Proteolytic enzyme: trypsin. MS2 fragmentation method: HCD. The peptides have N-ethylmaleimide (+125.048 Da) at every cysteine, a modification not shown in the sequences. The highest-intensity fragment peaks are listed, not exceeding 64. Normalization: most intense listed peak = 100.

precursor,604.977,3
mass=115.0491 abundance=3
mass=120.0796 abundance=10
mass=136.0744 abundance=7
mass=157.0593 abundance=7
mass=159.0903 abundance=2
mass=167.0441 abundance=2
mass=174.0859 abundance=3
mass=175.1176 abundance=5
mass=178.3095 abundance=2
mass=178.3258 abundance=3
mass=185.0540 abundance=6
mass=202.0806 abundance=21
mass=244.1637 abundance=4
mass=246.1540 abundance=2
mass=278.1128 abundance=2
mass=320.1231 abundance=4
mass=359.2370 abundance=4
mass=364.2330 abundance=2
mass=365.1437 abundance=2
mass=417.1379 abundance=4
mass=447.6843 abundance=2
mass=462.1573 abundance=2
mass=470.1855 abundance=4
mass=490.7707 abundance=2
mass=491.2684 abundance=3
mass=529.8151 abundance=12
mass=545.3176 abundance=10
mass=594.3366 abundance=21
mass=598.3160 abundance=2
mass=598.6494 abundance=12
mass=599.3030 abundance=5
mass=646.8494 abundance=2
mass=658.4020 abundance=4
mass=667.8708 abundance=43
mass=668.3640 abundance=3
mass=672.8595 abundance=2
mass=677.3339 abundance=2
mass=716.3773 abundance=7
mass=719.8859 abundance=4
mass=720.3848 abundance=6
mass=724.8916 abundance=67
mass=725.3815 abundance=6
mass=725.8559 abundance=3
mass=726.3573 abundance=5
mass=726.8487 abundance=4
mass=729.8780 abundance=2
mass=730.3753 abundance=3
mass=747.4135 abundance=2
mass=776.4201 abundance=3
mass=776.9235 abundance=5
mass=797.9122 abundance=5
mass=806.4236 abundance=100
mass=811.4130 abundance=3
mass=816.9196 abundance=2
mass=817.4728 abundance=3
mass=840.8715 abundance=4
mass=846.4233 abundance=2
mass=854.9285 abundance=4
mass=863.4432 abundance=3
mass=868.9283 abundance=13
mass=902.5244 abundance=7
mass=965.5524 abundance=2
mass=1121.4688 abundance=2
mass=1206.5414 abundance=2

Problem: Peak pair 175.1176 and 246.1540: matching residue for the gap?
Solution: The gap is 71.0364, which matches alanine (A), residue mass 71.0371.

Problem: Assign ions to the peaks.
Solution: y1+ = 175.1176, y2+ = 246.1540, y3+ = 359.2370, y4+ = 545.3176, y5+ = 658.4020, y7+ = 902.5244, y8++ = 529.8151, y9++ = 594.3366, y10++ = 667.8708, y11++ = 724.8916, y12++ = 806.4236, y13++ = 863.4432, b2+ = 202.0806, b3+ = 365.1437, y11-NH3++ = 716.3773, y12-NH3++ = 797.9122, y13-NH3++ = 854.9285, b2-NH3+ = 185.0540, b4-NH3+ = 462.1573, b7-NH3++ = 447.6843, a2+ = 174.0859, parent-NH3+++ = 599.3030, int NY = 278.1128, imm(F) = 120.0796, imm(Y) = 136.0744, imm(W) = 159.0903

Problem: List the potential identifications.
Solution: SNYNFERPFLWLAR (0.99)

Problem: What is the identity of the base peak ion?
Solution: m/z 806.4236 is identified as y12++, representing the last 12 residues (YNFERPFLWLAR), charge 2+.

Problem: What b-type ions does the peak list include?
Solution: b2 and b3.

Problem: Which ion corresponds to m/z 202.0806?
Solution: That's b2+ at m/z 202.0806, in other words the first 2 residues (SN), charge 1+.

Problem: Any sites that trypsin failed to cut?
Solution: None were missed.